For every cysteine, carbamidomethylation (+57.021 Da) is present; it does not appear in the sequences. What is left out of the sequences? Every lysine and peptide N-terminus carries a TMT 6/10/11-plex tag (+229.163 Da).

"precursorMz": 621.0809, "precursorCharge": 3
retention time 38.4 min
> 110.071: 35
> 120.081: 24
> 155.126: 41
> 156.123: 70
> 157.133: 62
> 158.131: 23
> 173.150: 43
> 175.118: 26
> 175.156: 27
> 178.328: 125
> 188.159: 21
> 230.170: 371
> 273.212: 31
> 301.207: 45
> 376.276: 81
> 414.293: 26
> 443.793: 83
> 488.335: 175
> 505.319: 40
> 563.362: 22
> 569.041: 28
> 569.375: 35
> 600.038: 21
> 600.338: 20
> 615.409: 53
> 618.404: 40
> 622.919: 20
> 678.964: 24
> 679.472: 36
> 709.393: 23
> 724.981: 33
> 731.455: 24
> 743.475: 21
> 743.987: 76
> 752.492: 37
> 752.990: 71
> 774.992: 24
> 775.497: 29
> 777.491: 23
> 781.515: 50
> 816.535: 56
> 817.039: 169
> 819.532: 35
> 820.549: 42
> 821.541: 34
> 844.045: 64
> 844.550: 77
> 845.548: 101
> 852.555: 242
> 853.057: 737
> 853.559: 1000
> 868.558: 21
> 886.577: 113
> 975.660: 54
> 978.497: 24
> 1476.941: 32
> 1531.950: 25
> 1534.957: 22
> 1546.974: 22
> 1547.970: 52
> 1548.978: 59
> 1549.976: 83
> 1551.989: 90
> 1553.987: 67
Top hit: ALKDKIEK [medium]; AIKDKIEK [very low]
I/L variants: identical fragment masses.
Assigned peaks under the best match: tag ion 230.170, y4^2+ 488.335, b4 886.577, b4^2+ 443.793, y1 376.276, y4 975.660, p-NH3^3+ 615.409, b1 301.207, y2 505.319, y3 618.404, b6^2+ iso1 679.472, a1 273.212, b2 414.293, b6^2+ 678.964

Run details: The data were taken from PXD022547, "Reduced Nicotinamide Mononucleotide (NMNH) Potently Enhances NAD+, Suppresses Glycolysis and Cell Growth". Taxonomy: Homo sapiens. Recorded for this sample: material: cultured cells. Protease used: trypsin. Fragmentation by HCD; spectra measured on Orbitrap Fusion Lumos.